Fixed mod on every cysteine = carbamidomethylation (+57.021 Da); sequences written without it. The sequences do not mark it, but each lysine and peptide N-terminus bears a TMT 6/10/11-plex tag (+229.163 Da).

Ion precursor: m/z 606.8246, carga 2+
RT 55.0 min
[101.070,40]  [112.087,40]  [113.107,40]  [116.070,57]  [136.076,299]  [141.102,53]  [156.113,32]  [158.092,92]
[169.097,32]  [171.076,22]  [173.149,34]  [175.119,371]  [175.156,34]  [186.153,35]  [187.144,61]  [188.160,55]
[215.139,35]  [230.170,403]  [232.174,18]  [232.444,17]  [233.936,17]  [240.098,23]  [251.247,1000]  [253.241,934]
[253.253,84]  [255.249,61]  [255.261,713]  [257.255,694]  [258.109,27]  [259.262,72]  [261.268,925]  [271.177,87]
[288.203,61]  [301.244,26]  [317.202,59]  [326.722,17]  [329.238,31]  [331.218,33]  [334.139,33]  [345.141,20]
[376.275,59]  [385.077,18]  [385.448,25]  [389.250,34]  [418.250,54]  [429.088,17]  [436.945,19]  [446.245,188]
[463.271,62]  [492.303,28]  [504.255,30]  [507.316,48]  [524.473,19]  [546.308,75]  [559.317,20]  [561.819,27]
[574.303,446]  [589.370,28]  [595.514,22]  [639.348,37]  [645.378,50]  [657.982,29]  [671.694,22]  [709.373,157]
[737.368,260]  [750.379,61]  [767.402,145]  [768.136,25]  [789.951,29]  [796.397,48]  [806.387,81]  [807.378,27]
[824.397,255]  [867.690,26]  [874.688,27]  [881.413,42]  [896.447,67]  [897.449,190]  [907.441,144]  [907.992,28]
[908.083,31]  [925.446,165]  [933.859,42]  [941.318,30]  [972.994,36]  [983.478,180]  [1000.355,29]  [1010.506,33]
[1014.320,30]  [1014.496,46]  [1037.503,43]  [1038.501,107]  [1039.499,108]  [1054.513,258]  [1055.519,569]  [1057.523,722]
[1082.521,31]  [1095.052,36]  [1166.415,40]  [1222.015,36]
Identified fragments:
Imm-Q 101.07
Imm-R-NH3 112.09
Imm-Y 136.08
y1-NH3 158.09
y1 175.12
whole tag 230.17
y2-NH3 271.18
y2 288.20
b1 317.20
y3 389.25
a2 418.25
b2 446.25
a3 546.31
b3 574.30
y5 639.35
a4 709.37
b4 737.37
y6-NH3 750.38
y6 767.40
b5-H2O 806.39
b5-NH3 807.38
b5 824.40
y7 896.45
a6 897.45
b6-H2O 907.44
b6 925.45
Possible identities:
#1 SEQYSTLR: very high
Precursor error: -0.2 ppm
Intensity explained: 31%
From protein: Uncharacterized protein (MGAL_10B047110, A0A8B6GI71)
Position in protein: 100-107
Species: Mytilus galloprovincialis
Residues the ladder does not order: none

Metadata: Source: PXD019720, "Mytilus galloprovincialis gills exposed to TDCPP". The sample analysed here came from Mytilus galloprovincialis. Sample details: run type: fraction series; material: gills; mixed conditions: control, solvent control (acetone) and TDCPP 10 µg/L at 7 and 28 days; extract: high pH reversed-phase peptide fraction; fraction: fraction 2. Proteolysis was carried out with trypsin. MS/MS acquired on LTQ Orbitrap Elite.